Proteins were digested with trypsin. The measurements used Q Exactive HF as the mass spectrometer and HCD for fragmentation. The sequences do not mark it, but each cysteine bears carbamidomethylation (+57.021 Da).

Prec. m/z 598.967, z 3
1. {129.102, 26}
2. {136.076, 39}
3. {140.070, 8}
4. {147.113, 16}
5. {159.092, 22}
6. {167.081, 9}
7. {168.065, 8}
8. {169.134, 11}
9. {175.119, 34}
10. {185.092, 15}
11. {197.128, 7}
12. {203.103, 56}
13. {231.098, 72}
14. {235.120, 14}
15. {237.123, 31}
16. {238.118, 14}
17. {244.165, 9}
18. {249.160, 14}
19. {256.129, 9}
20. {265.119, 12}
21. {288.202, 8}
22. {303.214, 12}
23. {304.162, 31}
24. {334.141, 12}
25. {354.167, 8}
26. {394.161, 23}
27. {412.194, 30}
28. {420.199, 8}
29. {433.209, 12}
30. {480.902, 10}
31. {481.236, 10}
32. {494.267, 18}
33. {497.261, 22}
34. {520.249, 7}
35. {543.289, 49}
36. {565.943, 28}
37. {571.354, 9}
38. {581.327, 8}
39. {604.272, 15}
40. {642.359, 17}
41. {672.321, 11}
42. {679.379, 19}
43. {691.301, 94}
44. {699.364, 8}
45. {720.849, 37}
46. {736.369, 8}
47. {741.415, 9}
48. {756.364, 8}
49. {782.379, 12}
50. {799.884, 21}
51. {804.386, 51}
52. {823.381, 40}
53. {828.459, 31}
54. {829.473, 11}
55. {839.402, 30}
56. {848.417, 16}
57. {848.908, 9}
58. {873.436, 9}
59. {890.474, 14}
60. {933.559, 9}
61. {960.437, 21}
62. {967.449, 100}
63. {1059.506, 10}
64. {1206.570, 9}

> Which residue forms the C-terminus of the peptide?
R = arginine.

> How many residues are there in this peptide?
It contains 16 residues.

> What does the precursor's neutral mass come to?
Evaluating 3 × (m/z − 1.00728) gives 1793.879 Da.

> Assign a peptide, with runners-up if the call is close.
VPSAPHFVHPNDHANR, probability 0.99

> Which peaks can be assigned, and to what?
169.134 [a2], 175.119 [y1], 197.128 [b2], 238.118 [int PSA-H2O], 256.129 [int PSA], 412.194 [y7++], 497.261 [y4], 565.943 [y15+++], 672.321 [y11++], 720.849 [y12++], 736.369 [b7], 756.364 [y13++], 799.884 [y14++], 823.381 [y7], 839.402 [y15-H2O++], 848.417 [y15++], 960.437 [y8], 1059.506 [y9], 1206.570 [y10]